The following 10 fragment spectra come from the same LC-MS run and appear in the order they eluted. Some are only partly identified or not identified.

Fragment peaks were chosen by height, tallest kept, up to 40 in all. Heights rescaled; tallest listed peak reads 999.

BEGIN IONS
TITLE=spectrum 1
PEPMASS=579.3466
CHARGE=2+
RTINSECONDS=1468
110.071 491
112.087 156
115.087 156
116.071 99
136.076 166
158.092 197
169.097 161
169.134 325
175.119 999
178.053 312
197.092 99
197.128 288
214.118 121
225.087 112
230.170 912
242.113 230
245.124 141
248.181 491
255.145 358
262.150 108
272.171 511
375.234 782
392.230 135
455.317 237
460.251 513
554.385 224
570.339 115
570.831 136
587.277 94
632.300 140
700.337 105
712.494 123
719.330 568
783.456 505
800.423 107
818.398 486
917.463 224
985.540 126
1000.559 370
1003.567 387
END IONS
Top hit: K(tmt)PVNDLSR (prob. 80%) / (tmt)-KPVNDLSR (prob. 10%)
Fragment annotation for the first candidate: 175.119 = y1, 262.150 = y2, 375.234 = y3, 800.423 = y7, 455.317 = b2, 554.385 = b3, 783.456 = b5, 392.230 = b5++, 158.092 = y1-NH3, 245.124 = y2-NH3, 587.277 = y5-NH3, 570.339 = precursor-H2O++, 570.831 = precursor-NH3++, 112.087 = imm. R-NH3, 230.170 = whole tag

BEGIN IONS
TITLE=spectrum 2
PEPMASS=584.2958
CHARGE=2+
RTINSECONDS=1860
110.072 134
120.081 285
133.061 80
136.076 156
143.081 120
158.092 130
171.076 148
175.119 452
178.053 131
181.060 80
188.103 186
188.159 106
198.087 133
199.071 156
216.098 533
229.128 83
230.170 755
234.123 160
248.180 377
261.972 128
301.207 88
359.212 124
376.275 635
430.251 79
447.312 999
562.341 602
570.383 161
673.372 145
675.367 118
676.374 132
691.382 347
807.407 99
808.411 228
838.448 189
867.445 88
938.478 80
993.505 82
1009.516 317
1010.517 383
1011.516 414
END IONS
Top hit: NTNFEDAK(tmt) (prob. 99%)
Residues the ladder does not order: N1-T2
Fragment annotation: 376.275 = y1, 447.312 = y2, 562.341 = y3, 691.382 = y4, 838.448 = y5, 216.098 = b2, 673.372 = y4-H2O, 198.087 = b2-H2O, 199.071 = b2-NH3, 188.103 = a2, 120.081 = imm. F, 230.170 = whole tag

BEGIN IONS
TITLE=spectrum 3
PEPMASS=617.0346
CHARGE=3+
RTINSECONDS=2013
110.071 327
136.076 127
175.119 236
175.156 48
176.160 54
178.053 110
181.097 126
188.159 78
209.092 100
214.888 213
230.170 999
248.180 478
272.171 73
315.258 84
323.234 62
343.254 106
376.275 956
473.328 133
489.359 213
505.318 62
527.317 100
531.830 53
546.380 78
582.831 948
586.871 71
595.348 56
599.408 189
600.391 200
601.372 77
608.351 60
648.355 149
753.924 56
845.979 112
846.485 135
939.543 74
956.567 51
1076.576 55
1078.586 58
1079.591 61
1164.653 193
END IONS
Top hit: (tmt)-ILSENGK(tmt)PPAAHR at M+1 (prob. 65%)
Fragment annotation: 175.119 = y1, 648.355 = y6, 531.830 = y8++, 343.254 = b1, 315.258 = a1, 110.071 = imm. H, 230.170 = whole tag

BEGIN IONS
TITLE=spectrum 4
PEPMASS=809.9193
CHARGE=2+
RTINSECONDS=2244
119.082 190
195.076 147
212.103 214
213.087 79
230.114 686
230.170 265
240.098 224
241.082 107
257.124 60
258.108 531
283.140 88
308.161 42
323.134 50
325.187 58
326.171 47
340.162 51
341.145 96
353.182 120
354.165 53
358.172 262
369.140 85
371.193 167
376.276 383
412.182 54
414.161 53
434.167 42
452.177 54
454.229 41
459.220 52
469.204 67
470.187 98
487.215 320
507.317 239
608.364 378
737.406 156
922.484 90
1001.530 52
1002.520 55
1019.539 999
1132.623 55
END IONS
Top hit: TQQEIPNAETMK(tmt) (prob. 99%)
Residues the ladder does not order: T1-Q2, N7-A8
Fragment annotation: 376.276 = y1, 507.317 = y2, 608.364 = y3, 737.406 = y4, 922.484 = y6, 1019.539 = y7, 1132.623 = y8, 230.114 = b2, 358.172 = b3, 487.215 = b4, 1001.530 = y7-H2O, 1002.520 = y7-NH3, 212.103 = b2-H2O, 213.087 = b2-NH3, 340.162 = b3-H2O, 341.145 = b3-NH3, 469.204 = b4-H2O, 470.187 = b4-NH3, 459.220 = a4, 240.098 = int(QE-H2O), 257.124 = int(QQ), 258.108 = int(QE), 283.140 = int(PNA), 325.187 = int(IPN), 353.182 = int(QEI-H2O), 371.193 = int(QEI), 412.182 = int(PNAE), 454.229 = int(EIPN), 230.170 = whole tag

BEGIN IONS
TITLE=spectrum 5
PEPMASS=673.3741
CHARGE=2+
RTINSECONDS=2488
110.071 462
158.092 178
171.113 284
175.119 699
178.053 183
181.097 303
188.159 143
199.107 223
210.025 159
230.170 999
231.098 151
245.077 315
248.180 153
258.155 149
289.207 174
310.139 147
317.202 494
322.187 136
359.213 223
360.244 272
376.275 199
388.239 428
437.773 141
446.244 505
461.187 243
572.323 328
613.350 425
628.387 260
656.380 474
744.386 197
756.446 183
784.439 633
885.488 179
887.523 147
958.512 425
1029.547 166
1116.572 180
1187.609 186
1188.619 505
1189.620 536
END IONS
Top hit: (tmt)-SAPQMQSVLR (prob. 99%)
Specificity: one end was not made by the enzyme; Residues the ladder does not order: P3-Q4, Q6-L9
Fragment annotation: 175.119 = y1, 958.512 = y8, 1029.547 = y9, 317.202 = b1, 388.239 = b2, 613.350 = b4, 744.386 = b5, 158.092 = y1-NH3, 289.207 = a1, 360.244 = a2, 230.170 = whole tag

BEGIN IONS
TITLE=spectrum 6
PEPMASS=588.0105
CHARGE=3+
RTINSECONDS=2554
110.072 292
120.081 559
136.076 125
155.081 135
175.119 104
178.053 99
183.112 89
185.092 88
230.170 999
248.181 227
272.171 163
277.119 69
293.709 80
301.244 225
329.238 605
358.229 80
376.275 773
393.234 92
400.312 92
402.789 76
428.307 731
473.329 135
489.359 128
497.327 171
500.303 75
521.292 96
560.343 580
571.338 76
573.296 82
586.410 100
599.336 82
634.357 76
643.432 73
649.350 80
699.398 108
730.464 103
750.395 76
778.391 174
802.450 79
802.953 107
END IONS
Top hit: (tmt)-YQQEPGVSGPLK(tmt) at M+1 (prob. 90%)
Residues the ladder does not order: P5-V7
Fragment annotation: 376.275 = y1, 489.359 = y2, 586.410 = y3, 293.709 = y3++, 643.432 = y4, 730.464 = y5, 393.234 = b1, 521.292 = b2, 649.350 = b3, 778.391 = b4, 750.395 = a4, 136.076 = imm. Y, 230.170 = whole tag

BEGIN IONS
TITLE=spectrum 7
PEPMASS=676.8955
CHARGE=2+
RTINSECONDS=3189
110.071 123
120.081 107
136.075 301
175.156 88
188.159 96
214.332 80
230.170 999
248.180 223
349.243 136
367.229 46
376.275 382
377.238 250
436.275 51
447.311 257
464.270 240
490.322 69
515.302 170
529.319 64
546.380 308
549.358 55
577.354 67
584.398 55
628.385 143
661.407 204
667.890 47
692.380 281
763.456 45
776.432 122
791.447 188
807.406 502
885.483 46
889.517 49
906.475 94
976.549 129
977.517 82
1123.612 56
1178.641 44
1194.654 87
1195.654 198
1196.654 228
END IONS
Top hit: (tmt)-FSIDDVAK(tmt) (prob. 99%)
Specificity: one end was not made by the enzyme; Residues the ladder does not order: none
Fragment annotation: 376.275 = y1, 447.311 = y2, 546.380 = y3, 661.407 = y4, 776.432 = y5, 889.517 = y6, 976.549 = y7, 377.238 = b1, 464.270 = b2, 577.354 = b3, 692.380 = b4, 807.406 = b5, 906.475 = b6, 977.517 = b7, 349.243 = a1, 436.275 = a2, 549.358 = a3, 667.890 = precursor-H2O++, 120.081 = imm. F, 230.170 = whole tag

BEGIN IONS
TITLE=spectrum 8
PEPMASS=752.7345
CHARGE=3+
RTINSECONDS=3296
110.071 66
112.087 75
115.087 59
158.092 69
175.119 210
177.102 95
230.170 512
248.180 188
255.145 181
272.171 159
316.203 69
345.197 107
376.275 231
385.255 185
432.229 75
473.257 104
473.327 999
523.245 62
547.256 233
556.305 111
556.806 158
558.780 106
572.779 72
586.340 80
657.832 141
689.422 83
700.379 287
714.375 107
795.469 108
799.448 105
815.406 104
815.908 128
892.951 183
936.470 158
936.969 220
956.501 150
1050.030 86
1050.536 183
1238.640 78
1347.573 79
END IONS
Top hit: (tmt)-DAGLNVVMDRC(cam)PAIEIPR at M+1 (prob. 99%)
Residues the ladder does not order: A2-G3, V7-D9, R10-C11, P12-E15
Fragment annotation: 175.119 = y1, 272.171 = y2, 385.255 = y3, 795.469 = y7, 556.305 = y9++, 345.197 = b1, 473.257 = b3, 586.340 = b4, 700.379 = b5, 799.448 = b6, 158.092 = y1-NH3, 255.145 = y2-NH3, 112.087 = imm. R-NH3, 230.170 = whole tag, 556.806 = y9++ isotope

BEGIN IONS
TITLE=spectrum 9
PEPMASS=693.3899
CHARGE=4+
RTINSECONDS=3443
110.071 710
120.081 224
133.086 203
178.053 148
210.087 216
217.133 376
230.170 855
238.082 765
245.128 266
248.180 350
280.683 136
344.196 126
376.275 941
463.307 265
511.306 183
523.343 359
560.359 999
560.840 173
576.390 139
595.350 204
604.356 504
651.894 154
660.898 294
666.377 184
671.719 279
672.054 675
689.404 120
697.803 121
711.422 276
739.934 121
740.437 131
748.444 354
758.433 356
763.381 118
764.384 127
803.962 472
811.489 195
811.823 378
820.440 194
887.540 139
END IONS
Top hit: (tmt)-K(tmt)FTGEVSLTGQPFVMEPSK(tmt) at M+1 (prob. 98%)
Residues the ladder does not order: K1-E5, P12-V14
Fragment annotation: 376.275 = y1, 463.307 = y2, 560.359 = y3, 280.683 = y3++, 689.404 = y4, 820.440 = y5, 511.306 = b5++, 560.840 = b6++, 604.356 = b7++, 660.898 = b8++, 711.422 = b9++, 739.934 = b10++, 803.962 = b11++, 595.350 = b7-H2O++, 651.894 = b8-H2O++, 217.133 = int(PF-CO), 245.128 = int(PF), 344.196 = int(PFV), 120.081 = imm. F, 230.170 = whole tag, 740.437 = b10++ isotope

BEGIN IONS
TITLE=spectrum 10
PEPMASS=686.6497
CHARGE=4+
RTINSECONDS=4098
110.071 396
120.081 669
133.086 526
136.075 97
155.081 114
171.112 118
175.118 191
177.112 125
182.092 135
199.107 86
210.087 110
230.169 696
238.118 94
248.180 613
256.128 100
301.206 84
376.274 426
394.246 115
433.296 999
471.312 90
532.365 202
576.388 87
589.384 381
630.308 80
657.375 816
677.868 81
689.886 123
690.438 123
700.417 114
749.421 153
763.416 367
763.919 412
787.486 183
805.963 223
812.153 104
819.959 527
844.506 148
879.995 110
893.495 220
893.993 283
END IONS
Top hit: (tmt)-AGLADPNRPIGSFLFLGPTGVGK(tmt) at M+1 (prob. 99%)
Residues the ladder does not order: G2-L3, A4-D5, P6-S12
Fragment annotation: 376.274 = y1, 433.296 = y2, 532.365 = y3, 589.384 = y4, 690.438 = y5, 787.486 = y6, 394.246 = y6++, 844.506 = y7, 301.206 = b1, 471.312 = b3, 657.375 = b5, 689.886 = b12++, 763.416 = b13++, 819.959 = b14++, 893.495 = b15++, 155.081 = int(GP), 171.112 = int(GL), 199.107 = int(PT), 238.118 = int(GPT-H2O), 256.128 = int(GPT), 120.081 = imm. F, 230.169 = whole tag, 763.919 = b13++ isotope, 893.993 = b15++ isotope

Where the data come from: Cleaved with trypsin.